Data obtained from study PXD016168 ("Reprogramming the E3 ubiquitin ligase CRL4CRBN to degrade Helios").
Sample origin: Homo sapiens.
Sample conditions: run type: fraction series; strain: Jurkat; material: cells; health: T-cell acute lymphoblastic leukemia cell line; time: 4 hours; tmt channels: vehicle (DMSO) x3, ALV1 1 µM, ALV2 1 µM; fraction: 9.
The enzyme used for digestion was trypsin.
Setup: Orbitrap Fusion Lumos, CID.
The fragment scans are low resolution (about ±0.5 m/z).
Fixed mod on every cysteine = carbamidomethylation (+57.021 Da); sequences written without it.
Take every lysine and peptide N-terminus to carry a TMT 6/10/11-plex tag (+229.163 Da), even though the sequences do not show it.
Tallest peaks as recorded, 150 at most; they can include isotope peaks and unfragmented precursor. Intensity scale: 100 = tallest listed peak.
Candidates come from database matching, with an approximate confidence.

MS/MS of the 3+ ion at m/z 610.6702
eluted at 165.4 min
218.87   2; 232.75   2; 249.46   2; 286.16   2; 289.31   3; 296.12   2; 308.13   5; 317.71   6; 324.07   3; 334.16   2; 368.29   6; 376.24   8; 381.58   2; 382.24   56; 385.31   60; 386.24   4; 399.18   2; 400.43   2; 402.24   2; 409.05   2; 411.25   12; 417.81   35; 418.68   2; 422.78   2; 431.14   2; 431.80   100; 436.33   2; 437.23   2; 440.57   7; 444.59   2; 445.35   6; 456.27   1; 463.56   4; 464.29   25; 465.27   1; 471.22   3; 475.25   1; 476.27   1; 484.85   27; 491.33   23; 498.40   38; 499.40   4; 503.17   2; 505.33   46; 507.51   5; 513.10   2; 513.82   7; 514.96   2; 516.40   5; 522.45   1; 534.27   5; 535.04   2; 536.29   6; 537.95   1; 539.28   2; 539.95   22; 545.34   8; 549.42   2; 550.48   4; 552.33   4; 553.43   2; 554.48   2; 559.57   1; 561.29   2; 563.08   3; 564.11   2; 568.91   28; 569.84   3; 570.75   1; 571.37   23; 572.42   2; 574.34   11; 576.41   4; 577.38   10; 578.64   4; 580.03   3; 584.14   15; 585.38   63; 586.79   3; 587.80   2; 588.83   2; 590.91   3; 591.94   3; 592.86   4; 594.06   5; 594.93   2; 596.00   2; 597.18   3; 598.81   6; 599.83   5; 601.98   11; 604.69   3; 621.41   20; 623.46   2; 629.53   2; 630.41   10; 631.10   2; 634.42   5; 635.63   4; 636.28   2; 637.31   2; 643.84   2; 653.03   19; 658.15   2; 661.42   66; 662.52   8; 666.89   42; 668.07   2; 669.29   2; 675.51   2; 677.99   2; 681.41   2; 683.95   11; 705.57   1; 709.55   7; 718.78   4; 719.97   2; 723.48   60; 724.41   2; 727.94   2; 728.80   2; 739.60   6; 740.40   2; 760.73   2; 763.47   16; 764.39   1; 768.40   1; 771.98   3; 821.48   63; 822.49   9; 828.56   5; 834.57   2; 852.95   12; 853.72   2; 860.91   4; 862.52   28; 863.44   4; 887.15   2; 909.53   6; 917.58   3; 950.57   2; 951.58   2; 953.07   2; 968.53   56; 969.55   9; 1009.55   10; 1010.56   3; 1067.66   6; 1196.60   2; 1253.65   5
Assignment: PHIGEVFCYLPLR
Posterior probability: 99%
Formula: C83[13C]4H133N20[15N]O20S; Calculated monoisotopic mass: 1828.9861 Da; Precursor mass error: +1.5 ppm; Matched intensity: 63%; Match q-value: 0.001; Protein match: Sacsin (SACS, Q9NZJ4)
Ion assignments:
* 385.31 = y3
* 498.40 = y4
* 661.42 = y5
* 821.48 = y6
* 411.25 = y6++
* 968.53 = y7
* 484.85 = y7++
* 1067.66 = y8
* 534.27 = y8++
* 598.81 = y9++
* 1253.65 = y10
* 683.95 = y11++
* 464.29 = b2
* 577.38 = b3
* 634.42 = b4
* 763.47 = b5
* 382.24 = b5++
* 862.52 = b6
* 431.80 = b6++
* 1009.55 = b7
* 505.33 = b7++
* 585.38 = b8++
* 666.89 = b9++
* 723.48 = b10++
* 771.98 = b11++
* 828.56 = b12++
* 368.29 = y3-NH3
* 436.33 = a2
* 386.24 = y3 isotope
* 465.27 = b2 isotope
* 499.40 = y4 isotope
* 662.52 = y5 isotope
* 764.39 = b5 isotope
* 822.49 = y6 isotope
* 863.44 = b6 isotope
* 969.55 = y7 isotope
* 1010.56 = b7 isotope